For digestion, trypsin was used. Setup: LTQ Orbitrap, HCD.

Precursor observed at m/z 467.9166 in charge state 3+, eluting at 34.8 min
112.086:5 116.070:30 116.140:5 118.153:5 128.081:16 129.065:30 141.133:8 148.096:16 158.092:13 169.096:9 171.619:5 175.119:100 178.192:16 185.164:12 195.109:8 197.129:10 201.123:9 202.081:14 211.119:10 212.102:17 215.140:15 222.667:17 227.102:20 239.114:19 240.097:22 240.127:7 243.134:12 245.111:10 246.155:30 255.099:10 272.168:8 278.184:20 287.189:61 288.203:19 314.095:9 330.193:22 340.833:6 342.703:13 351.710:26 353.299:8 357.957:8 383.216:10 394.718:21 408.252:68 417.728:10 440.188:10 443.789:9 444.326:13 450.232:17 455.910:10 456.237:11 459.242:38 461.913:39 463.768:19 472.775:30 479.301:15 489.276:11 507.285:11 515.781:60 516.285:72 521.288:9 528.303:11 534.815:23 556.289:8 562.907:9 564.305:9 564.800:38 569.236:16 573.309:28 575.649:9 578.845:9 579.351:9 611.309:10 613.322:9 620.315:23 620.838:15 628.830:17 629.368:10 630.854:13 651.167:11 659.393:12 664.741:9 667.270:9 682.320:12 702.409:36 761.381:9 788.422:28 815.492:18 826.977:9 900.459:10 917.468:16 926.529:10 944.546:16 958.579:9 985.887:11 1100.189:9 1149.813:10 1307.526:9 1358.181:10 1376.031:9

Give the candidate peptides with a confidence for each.
* QQNSELEEK[+28.0313]LR: probable

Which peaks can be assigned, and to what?
immonium R-17: 112.086
y1-17: 158.092
y1: 175.119
int NS: 202.081
int EL-28: 215.140
y3(2+): 222.667
b2-18: 239.114
b2-17: 240.097
int EL: 243.134
y4-18(2+): 278.184
y4(2+): 287.189
y2: 288.203
y5-18(2+): 342.703
y5(2+): 351.710
y6(2+): 408.252
b4-18: 440.188
y3: 444.326
parent-18(3+): 461.913
y7-18(2+): 463.768
y7(2+): 472.775
y8-18(2+): 507.285
y8(2+): 516.285
int LEEK[+28.0313]: 528.303
y9-18(2+): 564.305
y9-17(2+): 564.800
b5-18: 569.236
y9(2+): 573.309
y10-17(2+): 628.830
b6-18: 682.320
y5: 702.409
y6: 815.492
y7-18: 926.529
y7: 944.546

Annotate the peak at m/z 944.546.
m/z: 944.546 | Ion: y7 | Description: the last 7 residues (ELEEKLR), charge 1+

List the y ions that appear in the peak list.
y1, y2, y3, y4, y5, y6, y7, y8 and y9.

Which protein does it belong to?
Golgin subfamily A member 2 (Golga2, Q921M4), residues 312 to 322.